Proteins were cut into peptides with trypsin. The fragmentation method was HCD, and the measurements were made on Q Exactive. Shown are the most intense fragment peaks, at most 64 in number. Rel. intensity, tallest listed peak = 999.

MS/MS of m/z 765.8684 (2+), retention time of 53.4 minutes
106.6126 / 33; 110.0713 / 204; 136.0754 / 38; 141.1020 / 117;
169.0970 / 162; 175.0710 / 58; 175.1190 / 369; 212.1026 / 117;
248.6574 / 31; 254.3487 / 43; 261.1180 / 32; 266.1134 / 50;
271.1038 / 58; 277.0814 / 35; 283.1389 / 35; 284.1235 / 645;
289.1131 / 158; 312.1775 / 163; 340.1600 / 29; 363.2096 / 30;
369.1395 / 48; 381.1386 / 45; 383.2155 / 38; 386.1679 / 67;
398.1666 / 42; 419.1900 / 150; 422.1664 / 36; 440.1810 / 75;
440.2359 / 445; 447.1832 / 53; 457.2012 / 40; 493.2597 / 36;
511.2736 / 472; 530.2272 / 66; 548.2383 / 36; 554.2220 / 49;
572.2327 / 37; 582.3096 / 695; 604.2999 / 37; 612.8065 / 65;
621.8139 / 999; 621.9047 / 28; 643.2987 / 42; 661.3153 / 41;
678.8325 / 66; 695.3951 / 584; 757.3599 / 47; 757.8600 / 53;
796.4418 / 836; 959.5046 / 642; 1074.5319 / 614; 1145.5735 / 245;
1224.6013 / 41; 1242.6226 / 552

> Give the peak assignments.
175.1190 is y1, 312.1775 is y2, 383.2155 is y3, 440.2359 is y4, 511.2736 is y5, 582.3096 is y6, 695.3951 is y7, 796.4418 is y8, 959.5046 is y9, 1074.5319 is y10, 1145.5735 is y11, 1242.6226 is y12, 621.8139 is y12^2, 678.8325 is y13^2, 175.0710 is b2, 289.1131 is b3, 386.1679 is b4, 457.2012 is b5, 572.2327 is b6, 1224.6013 is y12-H2O, 612.8065 is y12-H2O^2, 271.1038 is b3-H2O, 369.1395 is b4-NH3, 440.1810 is b5-NH3, 554.2220 is b6-H2O, 261.1180 is a3, 757.3599 is p-NH3^2, 141.1020 is int. PA-CO, 169.0970 is int. PA, 212.1026 is int. NP, 283.1389 is int. NPA, 284.1235 is int. PAD, 398.1666 is int. NPAD, 548.2383 is int. PADYT, 661.3153 is int. PADYTL, 110.0713 is imm H, 136.0754 is imm Y, 757.8600 is p-NH3^2 M+1

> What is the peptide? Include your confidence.
1) SSNPADYTLAAGAHR (0.99)

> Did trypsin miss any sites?
Missed cleavages: none.

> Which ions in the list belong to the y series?
y1, y2, y3, y4, y5, y6, y7, y8, y9, y10, y11, y12 and y13.

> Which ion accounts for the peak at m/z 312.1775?
The peak at m/z 312.1775 is the ion y2, which here means the last 2 residues (HR), charge 1+.